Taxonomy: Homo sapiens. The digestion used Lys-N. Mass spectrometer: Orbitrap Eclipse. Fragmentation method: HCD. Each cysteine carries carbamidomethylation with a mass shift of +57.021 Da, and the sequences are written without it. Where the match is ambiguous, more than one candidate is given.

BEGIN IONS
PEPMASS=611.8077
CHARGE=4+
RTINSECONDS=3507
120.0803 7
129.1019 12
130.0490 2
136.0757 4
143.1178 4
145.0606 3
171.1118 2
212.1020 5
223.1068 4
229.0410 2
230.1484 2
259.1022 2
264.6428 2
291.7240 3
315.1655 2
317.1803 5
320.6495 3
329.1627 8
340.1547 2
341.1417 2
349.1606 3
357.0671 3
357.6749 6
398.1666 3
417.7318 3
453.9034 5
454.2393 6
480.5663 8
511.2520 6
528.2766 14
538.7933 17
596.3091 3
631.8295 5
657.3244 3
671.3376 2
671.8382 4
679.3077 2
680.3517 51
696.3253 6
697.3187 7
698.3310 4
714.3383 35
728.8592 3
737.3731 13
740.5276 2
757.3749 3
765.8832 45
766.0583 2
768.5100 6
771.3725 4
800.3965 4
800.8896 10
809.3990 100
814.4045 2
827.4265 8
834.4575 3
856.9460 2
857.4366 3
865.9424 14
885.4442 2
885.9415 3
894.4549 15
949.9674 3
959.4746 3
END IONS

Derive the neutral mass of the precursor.
That works out to 2443.202 Da: (m/z − 1.00728) × 4.

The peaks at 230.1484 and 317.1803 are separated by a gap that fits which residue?
Observed 87.0319, residue mass 87.0320, matched to serine (S).

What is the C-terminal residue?
Glycine, symbol G.

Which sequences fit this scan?
KTSPNEGLSGNPADLERREAVFG (prob. 0.99)

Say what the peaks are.
223.1068: y2
834.4575: y7
417.7318: y7^2
538.7933: y9^2
596.3091: y10^2
631.8295: y11^2
680.3517: y12^2
453.9034: y12^3
737.3731: y13^2
765.8832: y14^2
809.3990: y15^2
865.9424: y16^2
894.4549: y17^2
230.1484: b2
317.1803: b3
528.2766: b5
264.6428: b5^2
657.3244: b6
329.1627: b6^2
714.3383: b7
357.6749: b7^2
827.4265: b8
671.8382: y12-NH3^2
728.8592: y13-NH3^2
757.3749: y14-NH3^2
800.3965: y15-H2O^2
800.8896: y15-NH3^2
856.9460: y16-H2O^2
857.4366: y16-NH3^2
885.4442: y17-H2O^2
885.9415: y17-NH3^2
949.9674: y18-H2O^2
511.2520: b5-NH3
320.6495: b6-NH3^2
696.3253: b7-H2O
697.3187: b7-NH3
349.1606: b7-NH3^2
143.1178: internal GL-CO
145.0606: internal SG
171.1118: internal GL
212.1020: internal PN
259.1022: internal SGN
315.1655: internal GLSG
341.1417: internal PNE
398.1666: internal PNEG
120.0803: F immonium
454.2393: y12^3 isotope

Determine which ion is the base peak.
The ion observed at m/z 809.3990 is y15^2. It represents the last 15 residues (SGNPADLERREAVFG), charge 2+.

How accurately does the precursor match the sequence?
Compared with the calculated m/z (611.8096), the error amounts to -3.1 ppm.